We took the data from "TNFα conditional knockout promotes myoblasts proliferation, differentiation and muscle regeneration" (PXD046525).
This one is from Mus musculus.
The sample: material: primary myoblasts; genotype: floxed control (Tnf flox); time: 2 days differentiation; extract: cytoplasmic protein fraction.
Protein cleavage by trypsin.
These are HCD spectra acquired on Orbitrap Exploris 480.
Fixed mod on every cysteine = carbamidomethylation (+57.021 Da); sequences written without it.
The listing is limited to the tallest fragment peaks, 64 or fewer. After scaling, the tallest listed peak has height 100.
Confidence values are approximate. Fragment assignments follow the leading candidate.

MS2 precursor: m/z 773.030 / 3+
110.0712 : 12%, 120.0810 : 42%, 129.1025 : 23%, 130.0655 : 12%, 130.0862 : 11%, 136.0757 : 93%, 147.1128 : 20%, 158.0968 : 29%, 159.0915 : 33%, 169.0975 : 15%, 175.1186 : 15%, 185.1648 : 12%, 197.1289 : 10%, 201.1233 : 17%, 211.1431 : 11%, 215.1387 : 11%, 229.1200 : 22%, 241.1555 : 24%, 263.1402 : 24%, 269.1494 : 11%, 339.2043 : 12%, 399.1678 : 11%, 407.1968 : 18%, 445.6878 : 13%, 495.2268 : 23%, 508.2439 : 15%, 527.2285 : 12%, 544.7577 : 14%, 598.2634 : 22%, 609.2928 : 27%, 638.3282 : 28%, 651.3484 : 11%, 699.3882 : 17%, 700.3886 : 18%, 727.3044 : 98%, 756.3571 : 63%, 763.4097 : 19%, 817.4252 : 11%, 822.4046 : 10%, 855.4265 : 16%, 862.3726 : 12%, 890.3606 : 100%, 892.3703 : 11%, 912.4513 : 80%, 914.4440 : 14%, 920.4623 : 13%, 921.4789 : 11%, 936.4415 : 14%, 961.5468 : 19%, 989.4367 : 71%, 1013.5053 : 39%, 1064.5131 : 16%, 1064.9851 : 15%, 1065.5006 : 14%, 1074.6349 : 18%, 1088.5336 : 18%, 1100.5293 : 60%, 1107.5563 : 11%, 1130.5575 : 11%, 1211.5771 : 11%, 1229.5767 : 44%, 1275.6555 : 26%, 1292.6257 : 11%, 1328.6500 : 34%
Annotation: immonium F 120.08, y1-18 129.10, y2-17^2 130.07, y1-17 130.09, immonium Y 136.08, y1 147.11, immonium W 159.09, int(VE-28) 201.12, int(VE) 229.12, int(YV) 263.14, b3 399.17, y3 407.20, y4 508.24, b5 527.23, b6 598.26, y5 609.29, b7 727.30, y6 756.36, y7 855.43, a8 862.37, b8 890.36, y8 912.45, b9 989.44, y9 1013.51, y10 1100.53, y11-18 1211.58, y11 1229.58, y12 1328.65
Hits:
1. [+26.0157]-WGEAGAEYVVESTGVFTTMEK (confidence 0.80)